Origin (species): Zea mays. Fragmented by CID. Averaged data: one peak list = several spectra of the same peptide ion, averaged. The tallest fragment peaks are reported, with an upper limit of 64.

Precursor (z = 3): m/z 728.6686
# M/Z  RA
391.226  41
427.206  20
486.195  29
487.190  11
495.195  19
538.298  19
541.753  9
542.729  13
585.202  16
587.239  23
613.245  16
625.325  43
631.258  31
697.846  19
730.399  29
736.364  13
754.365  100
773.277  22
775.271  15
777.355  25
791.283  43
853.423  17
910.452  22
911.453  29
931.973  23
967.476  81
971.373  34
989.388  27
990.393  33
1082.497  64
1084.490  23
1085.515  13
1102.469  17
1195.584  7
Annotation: 391.23: y3; 538.30: y4; 625.33: y5; 754.37: y6; 853.42: y7; 910.45: y8; 967.48: y9; 1082.50: y10; 541.75: y10^2; 1195.58: y11; 777.36: y14^2; 631.26: b7; 791.28: b8; 989.39: b10; 1102.47: b11; 736.36: y6-H2O; 613.25: b7-H2O; 773.28: b8-H2O; 971.37: b10-H2O; 427.21: internal-PTID; 487.19: internal-QC[+57.0215]PT; 990.39: b10+i
Ranking:
- GTGTAN[+0.9840]QC[+57.0215]PTIDGGVESFPFK (70%)
- GTGTANQ[+0.9840]C[+57.0215]PTIDGGVESFPFK (30%)